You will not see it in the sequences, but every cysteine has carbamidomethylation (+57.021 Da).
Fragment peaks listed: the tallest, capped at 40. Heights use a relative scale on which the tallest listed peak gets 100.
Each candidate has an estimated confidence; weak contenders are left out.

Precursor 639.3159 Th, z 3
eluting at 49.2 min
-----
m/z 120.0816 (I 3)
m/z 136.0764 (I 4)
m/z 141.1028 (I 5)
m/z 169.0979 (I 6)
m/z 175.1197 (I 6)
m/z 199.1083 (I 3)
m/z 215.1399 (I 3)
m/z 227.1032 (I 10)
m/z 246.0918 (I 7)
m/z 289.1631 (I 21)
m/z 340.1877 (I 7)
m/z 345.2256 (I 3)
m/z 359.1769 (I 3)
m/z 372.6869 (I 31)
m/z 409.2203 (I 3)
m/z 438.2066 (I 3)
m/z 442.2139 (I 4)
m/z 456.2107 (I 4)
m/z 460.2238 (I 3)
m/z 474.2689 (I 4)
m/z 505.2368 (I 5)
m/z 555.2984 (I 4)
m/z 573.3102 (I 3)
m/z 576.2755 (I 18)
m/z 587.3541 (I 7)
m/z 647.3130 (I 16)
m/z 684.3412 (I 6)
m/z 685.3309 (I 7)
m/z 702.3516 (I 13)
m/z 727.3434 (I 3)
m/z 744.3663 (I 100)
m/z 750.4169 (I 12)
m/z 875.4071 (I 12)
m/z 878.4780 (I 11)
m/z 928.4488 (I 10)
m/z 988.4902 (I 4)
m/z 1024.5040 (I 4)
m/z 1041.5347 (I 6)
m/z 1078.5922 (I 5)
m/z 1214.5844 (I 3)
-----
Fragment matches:
175.1197	y1 +R
289.1631	y2 +N
505.2368	y4 +TD
576.2755	y5 +A
647.3130	y6 +A
744.3663	y7 +P
372.6869	y7^2
875.4071	y8 +M
438.2066	y8^2
988.4902	y9 +I
1214.5844	y11 +PE
246.0918	b2 +MN
359.1769	b3 +L
460.2238	b4 +T
573.3102	b5 +L
702.3516	b6 +E
928.4488	b8 +PE
1041.5347	b9 +I
727.3434	y7-17
442.2139	b4-18
555.2984	b5-18
684.3412	b6-18
685.3309	b6-17
1024.5040	b9-17
141.1028	internal PA-28
169.0979	internal PA
199.1083	internal EP-28
215.1399	internal LT
227.1032	internal EP
340.1877	internal LEP
456.2107	internal PAATD
Likeliest peptide: MNLTLEPEIMPAATDNR
Confidence: very strong
Modified residues: none
Error: +4.1 ppm
Matched intensity: 86%
Bond coverage: 13 of 16
From protein: Aminoacylase-1 (ACY1, Q03154)
Position in protein: 334-350

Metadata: The sample was taken from Homo sapiens. Dissociation method: HCD.